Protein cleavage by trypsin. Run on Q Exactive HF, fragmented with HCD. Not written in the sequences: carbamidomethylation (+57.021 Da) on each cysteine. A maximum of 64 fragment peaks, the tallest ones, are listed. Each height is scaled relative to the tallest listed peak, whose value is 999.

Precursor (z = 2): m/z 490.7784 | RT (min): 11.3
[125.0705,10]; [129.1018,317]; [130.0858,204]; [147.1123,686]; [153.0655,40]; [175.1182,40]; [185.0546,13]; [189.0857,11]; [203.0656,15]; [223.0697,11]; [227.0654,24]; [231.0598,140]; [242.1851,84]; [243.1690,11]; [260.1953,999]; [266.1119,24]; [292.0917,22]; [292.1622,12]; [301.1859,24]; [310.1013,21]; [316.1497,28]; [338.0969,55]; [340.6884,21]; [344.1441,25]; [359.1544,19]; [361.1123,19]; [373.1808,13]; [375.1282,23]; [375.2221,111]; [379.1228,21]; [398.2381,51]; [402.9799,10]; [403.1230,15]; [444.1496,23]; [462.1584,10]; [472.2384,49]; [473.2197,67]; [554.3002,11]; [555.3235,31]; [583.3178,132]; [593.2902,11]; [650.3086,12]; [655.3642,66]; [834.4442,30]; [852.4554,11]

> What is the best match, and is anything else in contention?
SERPLPPGK [95%]

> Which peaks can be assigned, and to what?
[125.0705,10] unknown; [129.1018,317] y1-H2O; [130.0858,204] y1-NH3; [147.1123,686] y1; [153.0655,40] unknown; [175.1182,40] unknown; [185.0546,13] unknown; [189.0857,11] a2; [203.0656,15] unknown; [223.0697,11] unknown; [227.0654,24] unknown; [231.0598,140] unknown; [242.1851,84] unknown; [243.1690,11] unknown; [260.1953,999] unknown; [266.1119,24] unknown; [292.0917,22] unknown; [292.1622,12] b5^2; [301.1859,24] y3; [310.1013,21] unknown; [316.1497,28] unknown; [338.0969,55] unknown; [340.6884,21] b6^2; [344.1441,25] unknown; [359.1544,19] unknown; [361.1123,19] unknown; [373.1808,13] b3; [375.1282,23] unknown; [375.2221,111] unknown; [379.1228,21] unknown; [398.2381,51] y4; [402.9799,10] unknown; [403.1230,15] unknown; [444.1496,23] unknown; [462.1584,10] unknown; [472.2384,49] unknown; [473.2197,67] unknown; [554.3002,11] unknown; [555.3235,31] a5; [583.3178,132] b5; [593.2902,11] unknown; [650.3086,12] unknown; [655.3642,66] unknown; [834.4442,30] b8; [852.4554,11] unknown